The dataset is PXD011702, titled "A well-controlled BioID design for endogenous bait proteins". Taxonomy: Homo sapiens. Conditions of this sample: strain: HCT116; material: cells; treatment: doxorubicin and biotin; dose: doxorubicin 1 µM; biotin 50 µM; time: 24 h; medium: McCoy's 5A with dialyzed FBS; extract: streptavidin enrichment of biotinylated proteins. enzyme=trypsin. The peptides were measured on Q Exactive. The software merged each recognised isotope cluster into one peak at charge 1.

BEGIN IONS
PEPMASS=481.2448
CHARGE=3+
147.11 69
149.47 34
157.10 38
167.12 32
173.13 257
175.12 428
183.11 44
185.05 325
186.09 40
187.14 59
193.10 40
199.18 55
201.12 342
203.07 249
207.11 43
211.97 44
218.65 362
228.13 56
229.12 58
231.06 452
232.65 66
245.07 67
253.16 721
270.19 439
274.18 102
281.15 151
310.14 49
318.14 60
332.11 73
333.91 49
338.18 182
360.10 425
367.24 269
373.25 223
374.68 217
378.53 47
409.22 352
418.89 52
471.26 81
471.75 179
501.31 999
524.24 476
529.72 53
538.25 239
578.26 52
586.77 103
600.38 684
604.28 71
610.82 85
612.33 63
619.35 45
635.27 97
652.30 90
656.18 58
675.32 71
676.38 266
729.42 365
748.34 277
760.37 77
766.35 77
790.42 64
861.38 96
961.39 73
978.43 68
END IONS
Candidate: LRPPPDNQDAYR
Certainty: confident, 99%
Chemical formula: C62H96N20O20; Protein match: Transcription initiation factor TFIID subunit 6 (TAF6, P49848); Position in protein: 438-449
Fragment assignments: 253.16 b2-NH3, 524.24 y4, 270.19 b2, 175.12 y1, 409.22 y3, 748.34 y6-H2O, 367.24 b3, 676.38 b6, 538.25 y9 2+, 374.68 y6-H2O 2+, 338.18 y2, 586.77 y10 2+, 635.27 y5-NH3, 652.30 y5, 766.35 y6, 961.39 y8-NH3, 978.43 y8, 232.65 b4 2+, 790.42 b7, 318.14 y5-NH3 2+, 529.72 y9-NH3 2+, 578.26 y10-NH3 2+, 310.14 int. PPD